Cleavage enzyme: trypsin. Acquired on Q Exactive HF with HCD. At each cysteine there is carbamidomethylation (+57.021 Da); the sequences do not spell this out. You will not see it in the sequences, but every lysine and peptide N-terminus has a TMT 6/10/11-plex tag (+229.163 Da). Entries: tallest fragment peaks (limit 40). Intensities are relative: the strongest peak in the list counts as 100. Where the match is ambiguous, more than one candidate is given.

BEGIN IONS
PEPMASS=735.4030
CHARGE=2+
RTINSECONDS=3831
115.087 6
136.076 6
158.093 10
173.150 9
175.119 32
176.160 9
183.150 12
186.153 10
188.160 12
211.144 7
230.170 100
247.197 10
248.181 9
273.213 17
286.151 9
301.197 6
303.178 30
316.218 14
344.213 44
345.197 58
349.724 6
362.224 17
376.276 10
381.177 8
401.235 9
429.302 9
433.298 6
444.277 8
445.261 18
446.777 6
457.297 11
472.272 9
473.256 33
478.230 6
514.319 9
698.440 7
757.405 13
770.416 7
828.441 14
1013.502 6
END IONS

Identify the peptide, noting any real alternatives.
- NLGGEGAPLEQR (prob. 99%)

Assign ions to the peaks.
ion	m/z
intact tag	230.170
b1	344.213
y1	175.119
y2	303.178
b7	828.441
a1	316.218
b6	757.405
b2	457.297
y1-NH3	158.093
y2-NH3	286.151
b3	514.319
a2	429.302
y7	770.416
y10	1013.502

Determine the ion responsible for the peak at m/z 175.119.
m/z 175.119 = y1; the last residue (R), charge 1+.

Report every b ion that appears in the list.
b1, b2, b3, b6 and b7.

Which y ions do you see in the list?
y1, y2, y7 and y10.

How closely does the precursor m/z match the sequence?
m/z calculated: 735.3991. Resulting error: +5.3 ppm.